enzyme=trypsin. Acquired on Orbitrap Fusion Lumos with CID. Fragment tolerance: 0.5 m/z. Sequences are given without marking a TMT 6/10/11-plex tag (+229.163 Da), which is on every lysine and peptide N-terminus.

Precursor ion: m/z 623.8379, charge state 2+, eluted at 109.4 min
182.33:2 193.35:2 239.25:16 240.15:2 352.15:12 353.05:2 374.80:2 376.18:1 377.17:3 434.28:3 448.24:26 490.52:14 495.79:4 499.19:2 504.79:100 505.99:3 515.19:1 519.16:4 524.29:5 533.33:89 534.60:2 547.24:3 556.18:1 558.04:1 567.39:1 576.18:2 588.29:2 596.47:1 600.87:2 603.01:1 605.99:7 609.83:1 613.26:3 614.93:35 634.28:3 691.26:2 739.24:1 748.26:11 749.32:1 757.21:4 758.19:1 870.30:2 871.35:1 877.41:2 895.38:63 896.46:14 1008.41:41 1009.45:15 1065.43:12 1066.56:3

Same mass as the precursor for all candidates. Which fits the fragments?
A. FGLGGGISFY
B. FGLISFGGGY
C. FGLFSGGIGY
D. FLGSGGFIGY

Best fit: D
A count of matched b and y ions gives 6 for A, 9 for B, 10 for C and 17 for D.

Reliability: 99%
Assignments:
  239.25 y2
  352.15 y3
  353.05 y3 M+1
  377.17 b1
  490.52 b2
  499.19 y4
  519.16 a3
  547.24 b3
  613.26 y6
  614.93 precursor-H2O 2+
  634.28 b4
  748.26 b6
  749.32 b6 M+1
  757.21 y8
  758.19 y8 M+1
  895.38 b7
  896.46 b7 M+1
  1008.41 b8
  1009.45 b8 M+1
  1065.43 b9
  1066.56 b9 M+1